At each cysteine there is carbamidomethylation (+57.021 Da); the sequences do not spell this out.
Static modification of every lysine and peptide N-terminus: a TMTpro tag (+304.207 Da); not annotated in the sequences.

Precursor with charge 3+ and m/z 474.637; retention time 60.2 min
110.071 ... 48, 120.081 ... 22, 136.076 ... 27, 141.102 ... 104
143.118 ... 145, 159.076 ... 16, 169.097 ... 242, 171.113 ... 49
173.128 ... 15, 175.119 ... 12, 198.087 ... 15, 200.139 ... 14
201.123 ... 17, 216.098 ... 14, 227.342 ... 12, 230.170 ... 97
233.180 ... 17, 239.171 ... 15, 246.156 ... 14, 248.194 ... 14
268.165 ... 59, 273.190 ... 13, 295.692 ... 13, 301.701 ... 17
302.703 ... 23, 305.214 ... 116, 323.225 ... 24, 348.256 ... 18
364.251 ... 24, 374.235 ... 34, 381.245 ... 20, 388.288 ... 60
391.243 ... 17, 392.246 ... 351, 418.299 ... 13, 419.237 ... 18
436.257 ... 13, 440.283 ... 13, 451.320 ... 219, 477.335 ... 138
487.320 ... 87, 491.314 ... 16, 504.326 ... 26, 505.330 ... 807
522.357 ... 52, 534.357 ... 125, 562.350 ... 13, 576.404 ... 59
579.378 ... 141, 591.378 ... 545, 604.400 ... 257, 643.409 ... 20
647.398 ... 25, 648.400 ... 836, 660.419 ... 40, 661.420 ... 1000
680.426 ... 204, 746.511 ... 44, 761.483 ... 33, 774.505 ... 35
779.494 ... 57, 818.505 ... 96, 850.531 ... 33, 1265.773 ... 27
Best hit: SLVGLGGT(-h2o)K
Estimated confidence: 0.90
Modifications: dehydration on T8
Molecular formula: C52[13C]14H114N12[15N]4O17
Explained intensity: 75%
Bond coverage: 8 of 8
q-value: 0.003
Protein's organism: Homo sapiens
Explained peaks: 451.320 -> y1, 534.357 -> y2, 591.378 -> y3, 648.400 -> y4, 761.483 -> y5, 381.245 -> y5++, 818.505 -> y6, 392.246 -> b1, 505.330 -> b2, 604.400 -> b3, 661.420 -> b4, 774.505 -> b5, 487.320 -> b2-H2O, 643.409 -> b4-H2O, 364.251 -> a1, 477.335 -> a2, 576.404 -> a3, 746.511 -> a5, 143.118 -> internal-GL-CO, 171.113 -> internal-GL, 198.087 -> internal-GGT(-h2o), 305.214 -> intact tag

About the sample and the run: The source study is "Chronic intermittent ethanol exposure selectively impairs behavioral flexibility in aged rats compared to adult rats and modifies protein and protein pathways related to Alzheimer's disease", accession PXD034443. Sample: Rattus norvegicus. Protein digestion was performed with trypsin. The experiment used Q Exactive HF as its mass spectrometer.